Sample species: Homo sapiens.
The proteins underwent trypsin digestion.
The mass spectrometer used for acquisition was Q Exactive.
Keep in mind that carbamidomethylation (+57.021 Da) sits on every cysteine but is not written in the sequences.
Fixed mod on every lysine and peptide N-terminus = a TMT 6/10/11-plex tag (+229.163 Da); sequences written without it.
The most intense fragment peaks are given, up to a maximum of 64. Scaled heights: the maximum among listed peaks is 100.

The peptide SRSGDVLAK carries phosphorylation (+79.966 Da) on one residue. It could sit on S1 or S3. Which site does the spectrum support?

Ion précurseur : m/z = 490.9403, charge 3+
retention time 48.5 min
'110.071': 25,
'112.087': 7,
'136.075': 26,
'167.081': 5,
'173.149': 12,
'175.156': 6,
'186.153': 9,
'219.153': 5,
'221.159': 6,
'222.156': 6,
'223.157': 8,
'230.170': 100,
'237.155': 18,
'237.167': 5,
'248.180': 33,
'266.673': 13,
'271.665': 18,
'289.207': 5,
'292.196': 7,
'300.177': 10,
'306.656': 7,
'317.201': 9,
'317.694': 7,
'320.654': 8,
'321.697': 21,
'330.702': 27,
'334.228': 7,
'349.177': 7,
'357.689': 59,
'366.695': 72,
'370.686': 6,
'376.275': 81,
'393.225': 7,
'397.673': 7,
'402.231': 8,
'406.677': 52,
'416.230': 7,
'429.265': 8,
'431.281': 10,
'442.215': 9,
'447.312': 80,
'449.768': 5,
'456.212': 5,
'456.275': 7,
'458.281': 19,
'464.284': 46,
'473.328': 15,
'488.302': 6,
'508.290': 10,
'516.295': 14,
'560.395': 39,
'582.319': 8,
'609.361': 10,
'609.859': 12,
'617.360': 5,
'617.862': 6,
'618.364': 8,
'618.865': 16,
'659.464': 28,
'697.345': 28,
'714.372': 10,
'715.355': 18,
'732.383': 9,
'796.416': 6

Site = S3; peptide = SRS(+79.97)GDVLAK. Fits S3, not S1: b2++ at 237.155 and b1 at 317.201.

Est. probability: 99%
Explained peaks:
* 112.087 = imm R-NH3
* 230.170 = tag ion
* 237.155 = b2++
* 271.665 = b3-H3PO4++
* 289.207 = a1
* 300.177 = b4-H3PO4++
* 317.201 = b1
* 320.654 = b3++
* 357.689 = b5-H3PO4++
* 376.275 = y1
* 397.673 = b5-H2O++
* 406.677 = b5++
* 447.312 = y2
* 456.212 = b6++
* 456.275 = b2-NH3
* 458.281 = prec-H3PO4+++
* 560.395 = y3
* 659.464 = y4
* 714.372 = b5-H3PO4